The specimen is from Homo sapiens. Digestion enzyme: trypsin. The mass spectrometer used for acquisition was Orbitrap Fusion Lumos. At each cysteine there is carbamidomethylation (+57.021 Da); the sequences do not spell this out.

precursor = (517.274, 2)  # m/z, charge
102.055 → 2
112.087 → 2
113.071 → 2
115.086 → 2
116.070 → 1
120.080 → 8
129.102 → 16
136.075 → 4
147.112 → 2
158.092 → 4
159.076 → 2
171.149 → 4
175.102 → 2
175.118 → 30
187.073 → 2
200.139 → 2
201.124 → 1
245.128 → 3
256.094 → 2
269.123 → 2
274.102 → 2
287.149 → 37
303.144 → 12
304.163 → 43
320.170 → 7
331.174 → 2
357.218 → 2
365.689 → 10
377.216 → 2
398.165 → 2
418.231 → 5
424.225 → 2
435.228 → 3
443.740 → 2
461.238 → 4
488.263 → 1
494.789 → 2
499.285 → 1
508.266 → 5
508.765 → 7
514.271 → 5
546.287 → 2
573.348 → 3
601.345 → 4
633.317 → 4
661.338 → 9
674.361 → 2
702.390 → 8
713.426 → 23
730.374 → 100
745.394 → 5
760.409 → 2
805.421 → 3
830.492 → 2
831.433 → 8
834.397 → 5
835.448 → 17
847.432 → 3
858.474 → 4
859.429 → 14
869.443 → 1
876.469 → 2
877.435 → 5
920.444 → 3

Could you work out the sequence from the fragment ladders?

The precursor has m/z 517.274 and charge 2+, which gives a neutral mass of 1032.533 Da.

y series, reading in from the C-terminus, initial value water plus a proton (19.018):
y1 175.118: +156.100 = R
y2 304.163: +129.045 = E
y4 546.287: +242.124 = a gap that may be E + L/I, or K + N (this step gives no order)
y5 633.317: +87.030 = S
Last y ion to MH+: 400.22 = unidentified residues

b-ion series, N-terminus onward, starting at 1.007 (a proton):
b(n) 488.263: +487.256 = unidentified residues
b(n) 601.345: +113.082 = L/I
b(n) 859.429: +258.084 = tentatively E + E
From the last b ion to the whole peptide (MH+, less water): 156.10 = R

From b 601.345, y 304.163 and the neutral mass: 129.04 = E

Partial sequence: (400.22 Da)SLEER. L = Leu or Ile.

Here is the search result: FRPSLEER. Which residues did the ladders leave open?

400.22: FRP, 400.222 by calculation
Whole peptide: calculated 1032.535 Da, measured 1032.533.

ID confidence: very high, 99%
Fragment annotation: Imm-E 102.055; Imm-R-NH3 112.087; Imm-F 120.080; y(1)-NH3 158.092; y(1) 175.118; internal SL 201.124; b(2)-NH3 287.149; y(2) 304.163; y(6)++ 365.689; y(7)-NH3++ 435.228; y(7)++ 443.740; b(4) 488.263; p-H2O++ 508.266; p-NH3++ 508.765; y(4) 546.287; a(5) 573.348; b(5) 601.345; y(5) 633.317; a(7) 831.433; b(7) 859.429; y(7)-NH3 869.443